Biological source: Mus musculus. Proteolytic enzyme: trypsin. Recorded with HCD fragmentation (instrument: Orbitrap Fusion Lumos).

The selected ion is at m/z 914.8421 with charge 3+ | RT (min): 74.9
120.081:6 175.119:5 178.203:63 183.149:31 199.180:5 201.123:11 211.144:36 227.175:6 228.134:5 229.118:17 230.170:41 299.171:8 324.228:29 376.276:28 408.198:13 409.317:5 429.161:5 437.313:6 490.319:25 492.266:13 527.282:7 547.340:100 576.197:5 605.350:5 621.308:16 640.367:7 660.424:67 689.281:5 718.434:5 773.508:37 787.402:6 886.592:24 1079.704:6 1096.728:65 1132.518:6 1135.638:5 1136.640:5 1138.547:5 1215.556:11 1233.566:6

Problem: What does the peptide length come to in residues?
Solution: Peptide length = 23 residues.

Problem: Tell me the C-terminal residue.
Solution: Lysine, i.e. K.

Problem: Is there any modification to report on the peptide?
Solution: Yes. Modification(s): oxidation on M7 and a TMT 6/10/11-plex tag on K23.

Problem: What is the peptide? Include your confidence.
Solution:
  VELNALM[Oxidation]TDETISNVPILILGNK[TMT6plex], probability 0.99

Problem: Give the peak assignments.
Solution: 183.149 int(PI-CO), 199.180 int(IL-CO), 201.123 a(2)+, 211.144 int(PI), 227.175 int(IL), 228.134 int(LN), 229.118 b(2)+, 230.170 whole tag, 299.171 int(LNA), 324.228 int(PIL), 376.276 y(1)+, 437.313 int(PILI), 490.319 y(2)+, 527.282 b(5)+, 547.340 y(3)+, 640.367 b(6)+, 660.424 y(4)+, 773.508 y(5)+, 787.402 b(7)+, 886.592 y(6)+, 1079.704 y(8)-NH3+, 1096.728 y(8)+, 1132.518 b(10)+, 1135.638 y(19)-NH3++, 1215.556 b(11)-H2O+, 1233.566 b(11)+

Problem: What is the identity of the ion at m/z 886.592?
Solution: m/z: 886.592 | Ion: y(6)+ | Description: the last 6 residues (LILGNK), charge 1+

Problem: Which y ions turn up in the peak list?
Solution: y1, y2, y3, y4, y5, y6 and y8.

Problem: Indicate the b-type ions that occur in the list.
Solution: b2, b5, b6, b7, b10 and b11.